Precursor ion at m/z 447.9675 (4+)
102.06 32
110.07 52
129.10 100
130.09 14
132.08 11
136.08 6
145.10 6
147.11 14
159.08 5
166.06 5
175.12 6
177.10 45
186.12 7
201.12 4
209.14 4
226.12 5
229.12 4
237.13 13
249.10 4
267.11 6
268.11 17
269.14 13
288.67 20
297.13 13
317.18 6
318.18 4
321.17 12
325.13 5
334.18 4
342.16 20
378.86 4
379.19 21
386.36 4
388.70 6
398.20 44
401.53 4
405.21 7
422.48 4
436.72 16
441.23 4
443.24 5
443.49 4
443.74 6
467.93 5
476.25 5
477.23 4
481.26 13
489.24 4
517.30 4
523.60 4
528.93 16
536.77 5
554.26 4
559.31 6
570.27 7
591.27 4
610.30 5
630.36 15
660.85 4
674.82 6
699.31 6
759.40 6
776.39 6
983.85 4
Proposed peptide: (cam)-FHVEEEGKGKDASGNK
Chance of being right: 45%
Other contenders: FH(cam)VEEEGKGKDASGNK - 40%
Protein match: Phosphoglycerate kinase 1 (PGK1, P00558); Organism: Homo sapiens
Fragment annotation for the first candidate: Imm-E (102.06) | Imm-H (110.07) | y1-H2O (129.10) | y1-NH3 (130.09) | y1 (147.11) | a1 (177.10) | y3 (318.18) | y10+++ (321.17) | b2 (342.16) | y8++ (388.70) | y4 (405.21) | b3 (441.23) | y9-H2O++ (443.74) | y5 (476.25) | y10++ (481.26) | y15+++ (528.93) | y11-H2O++ (536.77) | b4 (570.27) | y6 (591.27) | y12++ (610.30) | y13++ (674.82) | b5 (699.31) | y8 (776.39)

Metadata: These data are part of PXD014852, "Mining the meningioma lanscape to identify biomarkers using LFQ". Derived from Homo sapiens. The sample: material: brain tumor tissue; clinical group: meningioma. Digest: trypsin. The measurements used Q Exactive as the mass spectrometer and HCD for fragmentation.